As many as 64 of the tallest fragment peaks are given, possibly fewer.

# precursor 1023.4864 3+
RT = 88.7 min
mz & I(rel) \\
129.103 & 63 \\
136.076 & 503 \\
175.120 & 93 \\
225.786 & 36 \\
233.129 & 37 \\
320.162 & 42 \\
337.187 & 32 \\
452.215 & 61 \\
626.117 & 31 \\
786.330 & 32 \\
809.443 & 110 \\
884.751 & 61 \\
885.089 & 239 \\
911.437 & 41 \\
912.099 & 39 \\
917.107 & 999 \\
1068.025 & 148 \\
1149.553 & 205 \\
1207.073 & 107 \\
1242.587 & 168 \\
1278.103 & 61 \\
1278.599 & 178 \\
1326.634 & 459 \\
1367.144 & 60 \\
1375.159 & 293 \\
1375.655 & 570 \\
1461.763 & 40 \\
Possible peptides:
  GVYPPAADYGNC(cam)ADRPTTNLVEAFSNLR (0.90)
Chemical formula: C133H202N38O44S
Theoretical neutral mass: 3067.4458 Da
Precursor error: -2.7 ppm
Bonds covered: 10 of 27
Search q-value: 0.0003
From protein: Coatomer subunit beta' (A0A3Q7J9P5)
Location: 769-796
Observed mass: 3067.437 Da
Annotated peaks:
- 175.120: y1
- 1461.763: y13
- 809.443: y14²⁺
- 1068.025: y19²⁺
- 1149.553: y20²⁺
- 1207.073: y21²⁺
- 1242.587: y22²⁺
- 1278.103: y23²⁺
- 1326.634: y24²⁺
- 1375.159: y25²⁺
- 917.107: y25³⁺
- 320.162: b3
- 129.103: a2
- 337.187: int. PPAA
- 452.215: int. PPAAD
- 136.076: immonium Y
- 1278.599: y23²⁺ 13C
- 1375.655: y25²⁺ 13C

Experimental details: The sample was sourced from Solanum lycopersicum. The sample: strain: Micro-Tom; material: stamens from 10 mm floral buds. Proteolytic enzyme: trypsin. The peptides were measured on Q Exactive.